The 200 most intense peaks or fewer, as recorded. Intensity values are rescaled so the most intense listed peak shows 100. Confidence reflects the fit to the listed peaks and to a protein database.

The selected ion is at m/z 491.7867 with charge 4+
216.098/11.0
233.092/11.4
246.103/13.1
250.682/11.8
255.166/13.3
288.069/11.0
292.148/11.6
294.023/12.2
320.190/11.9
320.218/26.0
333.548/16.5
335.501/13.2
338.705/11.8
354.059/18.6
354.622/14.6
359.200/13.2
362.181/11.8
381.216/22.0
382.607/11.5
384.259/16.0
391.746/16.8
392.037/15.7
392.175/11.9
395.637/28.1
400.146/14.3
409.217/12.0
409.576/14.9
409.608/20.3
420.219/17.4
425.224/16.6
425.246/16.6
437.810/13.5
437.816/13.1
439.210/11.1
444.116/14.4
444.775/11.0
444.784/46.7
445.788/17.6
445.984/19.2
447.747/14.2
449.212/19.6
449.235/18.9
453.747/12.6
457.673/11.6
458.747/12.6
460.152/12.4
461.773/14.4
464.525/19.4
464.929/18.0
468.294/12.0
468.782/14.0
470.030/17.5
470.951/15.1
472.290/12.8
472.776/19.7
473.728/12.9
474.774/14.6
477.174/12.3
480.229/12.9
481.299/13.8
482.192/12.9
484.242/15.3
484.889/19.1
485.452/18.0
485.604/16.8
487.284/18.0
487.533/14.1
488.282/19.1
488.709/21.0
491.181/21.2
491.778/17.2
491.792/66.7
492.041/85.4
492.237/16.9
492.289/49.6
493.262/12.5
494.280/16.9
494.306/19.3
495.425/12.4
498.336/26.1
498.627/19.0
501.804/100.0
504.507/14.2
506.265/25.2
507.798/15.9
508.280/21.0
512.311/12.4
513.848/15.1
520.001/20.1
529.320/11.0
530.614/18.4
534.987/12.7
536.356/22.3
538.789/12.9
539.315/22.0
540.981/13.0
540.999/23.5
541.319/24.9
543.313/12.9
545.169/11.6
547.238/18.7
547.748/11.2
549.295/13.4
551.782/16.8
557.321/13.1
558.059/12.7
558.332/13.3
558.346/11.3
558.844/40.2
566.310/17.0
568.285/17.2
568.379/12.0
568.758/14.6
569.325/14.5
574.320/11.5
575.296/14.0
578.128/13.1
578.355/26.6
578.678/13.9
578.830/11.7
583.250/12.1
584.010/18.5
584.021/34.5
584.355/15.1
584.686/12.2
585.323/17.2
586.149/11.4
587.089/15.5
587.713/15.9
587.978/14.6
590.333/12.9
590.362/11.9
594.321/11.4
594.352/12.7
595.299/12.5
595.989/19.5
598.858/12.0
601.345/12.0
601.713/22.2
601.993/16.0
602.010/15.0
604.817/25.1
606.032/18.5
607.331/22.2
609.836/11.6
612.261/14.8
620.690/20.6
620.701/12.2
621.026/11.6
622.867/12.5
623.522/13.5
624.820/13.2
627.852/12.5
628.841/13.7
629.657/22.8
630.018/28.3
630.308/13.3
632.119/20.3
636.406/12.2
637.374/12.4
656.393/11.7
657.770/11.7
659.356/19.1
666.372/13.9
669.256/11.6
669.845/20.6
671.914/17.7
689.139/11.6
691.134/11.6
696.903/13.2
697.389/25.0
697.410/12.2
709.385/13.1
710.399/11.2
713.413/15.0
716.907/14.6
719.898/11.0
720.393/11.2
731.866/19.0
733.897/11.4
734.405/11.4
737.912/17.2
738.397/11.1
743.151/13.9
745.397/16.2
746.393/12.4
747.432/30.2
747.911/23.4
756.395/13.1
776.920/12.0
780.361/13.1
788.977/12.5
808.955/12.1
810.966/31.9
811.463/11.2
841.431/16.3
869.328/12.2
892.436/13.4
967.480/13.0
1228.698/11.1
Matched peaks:
y4: 498.336
y7^2+: 444.784
y8^2+: 501.804
y9^2+: 558.346
y10^2+: 622.867
y13^2+: 810.966
y13^3+: 540.981
b2: 216.098
b4: 472.290
b6: 720.393
b7^2+: 425.224
b9^2+: 538.789
b12^2+: 733.897
y3-NH3: 384.259
y12-H2O^2+: 737.912
y12-NH3^2+: 738.397
p-H2O^4+: 487.284
p-NH3^4+: 487.533
y13^3+ isotope: 541.319
b12^2+ isotope: 734.405
y13^2+ isotope: 811.463
Possible sequences:
  SQKKTFEINPRHPLIR, probability 0.90
Modified residues: none; Molecular formula: C88H146N28O23; Calculated monoisotopic mass: 1963.1116 Da; Mass error: +3.1 ppm; Share of listed intensity explained: 13%; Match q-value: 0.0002; Protein: Endoplasmin (Hsp90b1, P08113); Species: Mus musculus; Measured neutral mass: 1963.118 Da; Stretches of unproven order: S1-Q2, T5-F6, P10-H12, P13-R16

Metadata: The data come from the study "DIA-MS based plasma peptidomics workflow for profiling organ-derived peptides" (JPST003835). Organism of origin: Mus musculus. No protease was added before measurement. What were the spectra measured on? timsTOF HT.